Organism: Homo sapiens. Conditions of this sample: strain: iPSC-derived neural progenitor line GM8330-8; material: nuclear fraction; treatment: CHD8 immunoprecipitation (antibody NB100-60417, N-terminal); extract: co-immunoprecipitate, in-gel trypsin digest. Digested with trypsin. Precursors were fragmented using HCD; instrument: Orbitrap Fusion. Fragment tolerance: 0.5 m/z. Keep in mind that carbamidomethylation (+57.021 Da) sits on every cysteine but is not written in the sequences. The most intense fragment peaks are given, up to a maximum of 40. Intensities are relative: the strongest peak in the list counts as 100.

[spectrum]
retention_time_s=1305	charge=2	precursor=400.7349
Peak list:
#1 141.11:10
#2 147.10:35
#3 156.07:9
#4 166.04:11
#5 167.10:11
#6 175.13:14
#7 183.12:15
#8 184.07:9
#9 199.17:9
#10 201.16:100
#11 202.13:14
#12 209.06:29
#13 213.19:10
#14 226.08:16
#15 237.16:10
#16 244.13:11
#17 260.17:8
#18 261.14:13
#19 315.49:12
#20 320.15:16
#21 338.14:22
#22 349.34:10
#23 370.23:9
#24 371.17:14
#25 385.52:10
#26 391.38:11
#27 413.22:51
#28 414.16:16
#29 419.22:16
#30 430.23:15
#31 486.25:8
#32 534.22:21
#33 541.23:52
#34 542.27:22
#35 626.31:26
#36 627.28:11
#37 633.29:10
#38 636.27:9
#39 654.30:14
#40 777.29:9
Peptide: KNKDAPK (55%); or other (45%)
What each peak is: y1 (147.10), b2-NH3 (226.08), y2 (244.13), b3 (371.17), y4-NH3 (413.22), y4-NH3 M+1 (414.16), y4 (430.23), b4 (486.25), a6 (626.31), b6-H2O (636.27), b6 (654.30)